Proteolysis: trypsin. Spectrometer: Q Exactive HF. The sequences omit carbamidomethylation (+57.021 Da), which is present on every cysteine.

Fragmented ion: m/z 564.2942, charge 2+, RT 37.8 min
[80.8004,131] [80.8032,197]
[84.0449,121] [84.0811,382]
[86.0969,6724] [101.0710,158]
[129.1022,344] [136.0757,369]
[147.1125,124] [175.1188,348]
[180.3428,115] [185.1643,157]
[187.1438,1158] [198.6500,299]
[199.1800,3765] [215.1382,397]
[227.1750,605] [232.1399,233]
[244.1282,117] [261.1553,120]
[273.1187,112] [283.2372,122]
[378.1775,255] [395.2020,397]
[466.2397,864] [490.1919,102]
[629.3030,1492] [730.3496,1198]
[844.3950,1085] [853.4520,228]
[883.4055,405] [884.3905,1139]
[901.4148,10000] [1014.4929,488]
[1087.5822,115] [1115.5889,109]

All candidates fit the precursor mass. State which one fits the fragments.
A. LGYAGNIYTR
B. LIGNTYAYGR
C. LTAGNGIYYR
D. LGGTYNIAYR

B, i.e. LIGNTYAYGR.

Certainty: near certain
Labelled peaks: 901.4148 [y8], 86.0969 [L/I immonium], 199.1800 [a2], 629.3030 [y5], 730.3496 [y6], 884.3905 [y8-NH3], 844.3950 [y7], 466.2397 [y4], 227.1750 [b2], 1014.4929 [y9], 883.4055 [y8-H2O], 395.2020 [y3], 136.0757 [Y immonium], 175.1188 [y1], 378.1775 [y3-NH3], 232.1399 [y2], 273.1187 [int(GNT)]